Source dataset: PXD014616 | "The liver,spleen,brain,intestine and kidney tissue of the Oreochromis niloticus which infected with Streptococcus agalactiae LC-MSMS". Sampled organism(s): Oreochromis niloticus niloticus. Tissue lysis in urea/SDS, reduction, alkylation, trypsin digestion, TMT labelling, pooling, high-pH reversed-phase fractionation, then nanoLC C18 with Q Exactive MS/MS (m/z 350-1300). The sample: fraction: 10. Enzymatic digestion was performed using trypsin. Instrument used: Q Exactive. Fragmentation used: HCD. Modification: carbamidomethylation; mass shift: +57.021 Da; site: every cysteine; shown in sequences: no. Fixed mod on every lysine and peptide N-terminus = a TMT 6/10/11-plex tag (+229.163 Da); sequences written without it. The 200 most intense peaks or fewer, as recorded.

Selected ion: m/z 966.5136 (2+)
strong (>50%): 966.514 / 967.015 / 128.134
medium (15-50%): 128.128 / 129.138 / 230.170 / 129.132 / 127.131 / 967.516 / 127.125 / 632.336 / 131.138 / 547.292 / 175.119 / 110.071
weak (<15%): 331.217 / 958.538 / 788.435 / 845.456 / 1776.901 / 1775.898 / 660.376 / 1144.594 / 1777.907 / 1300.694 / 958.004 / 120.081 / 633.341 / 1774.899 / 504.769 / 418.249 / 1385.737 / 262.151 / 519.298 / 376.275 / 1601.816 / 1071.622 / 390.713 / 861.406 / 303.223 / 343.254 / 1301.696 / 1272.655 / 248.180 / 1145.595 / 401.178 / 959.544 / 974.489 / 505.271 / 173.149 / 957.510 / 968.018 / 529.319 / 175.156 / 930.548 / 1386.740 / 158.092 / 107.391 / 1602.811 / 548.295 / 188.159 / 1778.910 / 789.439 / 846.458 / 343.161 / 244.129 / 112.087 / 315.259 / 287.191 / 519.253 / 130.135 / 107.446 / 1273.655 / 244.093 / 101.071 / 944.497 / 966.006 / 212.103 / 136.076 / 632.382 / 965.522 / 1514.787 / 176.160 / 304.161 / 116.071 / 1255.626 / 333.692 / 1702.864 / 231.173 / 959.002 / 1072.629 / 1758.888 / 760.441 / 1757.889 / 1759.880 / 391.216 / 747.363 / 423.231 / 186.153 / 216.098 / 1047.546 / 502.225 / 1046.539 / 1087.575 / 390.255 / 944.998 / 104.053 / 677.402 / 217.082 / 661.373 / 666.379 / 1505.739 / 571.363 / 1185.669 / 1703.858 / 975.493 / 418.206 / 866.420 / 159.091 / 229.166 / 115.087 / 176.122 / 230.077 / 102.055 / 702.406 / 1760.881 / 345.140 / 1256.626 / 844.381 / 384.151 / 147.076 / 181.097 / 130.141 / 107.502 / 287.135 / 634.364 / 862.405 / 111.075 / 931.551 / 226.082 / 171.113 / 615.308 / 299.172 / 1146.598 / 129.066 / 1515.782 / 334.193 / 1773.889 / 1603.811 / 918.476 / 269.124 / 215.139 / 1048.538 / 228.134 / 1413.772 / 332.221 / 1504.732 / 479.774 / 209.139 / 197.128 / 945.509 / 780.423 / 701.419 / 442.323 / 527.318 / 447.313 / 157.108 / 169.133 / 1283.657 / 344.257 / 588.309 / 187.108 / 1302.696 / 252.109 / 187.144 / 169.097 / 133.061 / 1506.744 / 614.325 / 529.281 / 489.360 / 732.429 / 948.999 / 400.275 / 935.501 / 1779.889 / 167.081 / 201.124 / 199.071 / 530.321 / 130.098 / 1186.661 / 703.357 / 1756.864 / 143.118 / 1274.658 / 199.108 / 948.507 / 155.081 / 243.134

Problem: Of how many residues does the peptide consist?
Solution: It contains 15 residues.

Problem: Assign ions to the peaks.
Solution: [(175.119, "y1 +R"), (304.161, "y2 +E"), (418.206, "y3 +N"), (519.253, "y4 +T"), (632.336, "y5 +L"), (747.363, "y6 +D"), (861.406, "y7 +N"), (974.489, "y8 +I"), (1087.575, "y9 +L"), (1144.594, "y10 +G"), (1272.655, "y11 +Q"), (1385.737, "y12 +L"), (1514.787, "y13 +E"), (1601.816, "y14 +S"), (331.217, "b1 +T"), (418.249, "b2 +S"), (547.292, "b3 +E"), (660.376, "b4 +L"), (788.435, "b5 +Q"), (845.456, "b6 +G"), (958.538, "b7 +L"), (1071.622, "b8 +I"), (1185.669, "b9 +N"), (1300.694, "b10 +D"), (1413.772, "b11 +L"), (157.108, "y1-H2O"), (158.092, "y1-NH3"), (287.135, "y2-NH3"), (401.178, "y3-NH3"), (502.225, "y4-NH3"), (614.325, "y5-H2O"), (615.308, "y5-NH3"), (844.381, "y7-NH3"), (1255.626, "y11-NH3"), (529.281, "b3-H2O"), (1283.657, "b10-NH3"), (303.223, "a1"), (390.255, "a2"), (519.298, "a3"), (632.382, "a4"), (760.441, "a5"), (930.548, "a7"), (957.510, "precursor-H2O++"), (958.004, "precursor-NH3++"), (966.514, "precursor++"), (143.118, "internal GL-CO"), (171.113, "internal GL"), (187.144, "internal LT-CO"), (197.128, "internal LT-H2O"), (199.071, "internal SE-H2O"), (215.139, "internal LT"), (216.098, "internal TN"), (217.082, "internal SE"), (226.082, "internal NE-H2O"), (228.134, "internal IN"), (230.077, "internal ND"), (243.134, "internal EL"), (244.093, "internal NE"), (299.172, "internal LQG"), (343.161, "internal IND"), (345.140, "internal TNE"), (101.071, "imm Q"), (102.055, "imm E"), (112.087, "imm R-NH3"), (230.170, "tag ion"), (127.125, "reporter ion"), (127.131, "reporter ion"), (128.128, "reporter ion"), (128.134, "reporter ion"), (129.132, "reporter ion"), (129.138, "reporter ion"), (130.135, "reporter ion"), (130.141, "reporter ion"), (131.138, "reporter ion"), (176.122, "y1 isotope"), (231.173, "tag ion isotope"), (332.221, "b1 isotope"), (548.295, "b3 isotope"), (633.341, "y5 isotope"), (789.439, "b5 isotope"), (846.458, "b6 isotope"), (862.405, "y7 isotope"), (931.551, "a7 isotope"), (959.544, "b7 isotope"), (967.015, "precursor++ isotope"), (967.516, "precursor++ 2nd isotope"), (968.018, "precursor++ 3rd isotope"), (975.493, "y8 isotope"), (1072.629, "b8 isotope"), (1145.595, "y10 isotope"), (1146.598, "y10 2nd isotope"), (1256.626, "y11-NH3 isotope"), (1273.655, "y11 isotope"), (1274.658, "y11 2nd isotope"), (1301.696, "b10 isotope"), (1302.696, "b10 2nd isotope"), (1386.740, "y12 isotope"), (1515.782, "y13 isotope"), (1602.811, "y14 isotope"), (1603.811, "y14 2nd isotope")]

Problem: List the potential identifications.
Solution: {"TSELQGLINDLTNER": 0.99}

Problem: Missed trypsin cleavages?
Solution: No missed sites.

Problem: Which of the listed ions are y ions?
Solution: y1, y2, y3, y4, y5, y6, y7, y8, y9, y10, y11, y12, y13 and y14.

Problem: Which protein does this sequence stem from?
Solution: Desmoplakin a (DSP, I3JTG4), residues 1611 to 1625.

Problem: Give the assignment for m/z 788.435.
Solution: That's b5 at m/z 788.435, in other words the first 5 residues (TSELQ), charge 1+.